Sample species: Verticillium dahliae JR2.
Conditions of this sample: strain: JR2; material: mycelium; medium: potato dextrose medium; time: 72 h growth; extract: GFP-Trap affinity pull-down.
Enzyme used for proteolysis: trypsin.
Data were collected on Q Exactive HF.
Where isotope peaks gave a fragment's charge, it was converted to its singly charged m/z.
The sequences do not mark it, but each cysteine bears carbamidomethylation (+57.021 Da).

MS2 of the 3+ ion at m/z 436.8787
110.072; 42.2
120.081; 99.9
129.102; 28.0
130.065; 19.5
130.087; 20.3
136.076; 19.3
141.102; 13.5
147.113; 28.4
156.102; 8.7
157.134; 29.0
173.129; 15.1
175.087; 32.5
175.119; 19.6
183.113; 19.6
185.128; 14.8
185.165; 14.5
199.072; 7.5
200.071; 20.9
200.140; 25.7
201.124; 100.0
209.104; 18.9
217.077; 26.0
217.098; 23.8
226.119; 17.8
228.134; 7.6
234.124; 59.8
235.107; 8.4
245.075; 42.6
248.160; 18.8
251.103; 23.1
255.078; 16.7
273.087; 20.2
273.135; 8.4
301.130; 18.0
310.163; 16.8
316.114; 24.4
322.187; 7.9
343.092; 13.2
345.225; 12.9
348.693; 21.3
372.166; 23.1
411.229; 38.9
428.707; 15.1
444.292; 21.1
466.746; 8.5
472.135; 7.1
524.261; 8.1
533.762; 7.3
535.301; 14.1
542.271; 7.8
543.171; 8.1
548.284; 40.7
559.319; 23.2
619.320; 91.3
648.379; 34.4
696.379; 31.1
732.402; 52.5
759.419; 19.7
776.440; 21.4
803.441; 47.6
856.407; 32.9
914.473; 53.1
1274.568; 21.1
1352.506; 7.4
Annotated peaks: y1 +K 147.113 | y2 +T 248.160 | y3 +Y 411.229 | y4 +H 548.284 | y5 +A 619.320 | y5(2+) 310.163 | y6 +I 732.402 | y7 +A 803.441 | y8(2+) +E 466.746 | y9(2+) +D 524.261 | y1-18 129.102 | y1-17 130.087 | y8-18 914.473 | a2 234.124 | internal DEA 316.114 | internal IAH 322.187 | internal AHY 372.166 | imm. H 110.072 | imm. F 120.081 | imm. Y 136.076
Candidates, best first: {"NFDEAIAHYTK": "99%"}
Modified residues: none
Calculated monoisotopic mass: 1307.6146 Da
Precursor mass error: -0.3 ppm
Backbone bonds with an ion: 9 of 10
From protein: STI1 domain-containing protein (BJF96_g9530, A0A2J8DBF0)
Position in protein: 273-283
Taxon: Verticillium dahliae
Measured neutral mass: 1307.614 Da
Order not shown by the fragments: N1-F2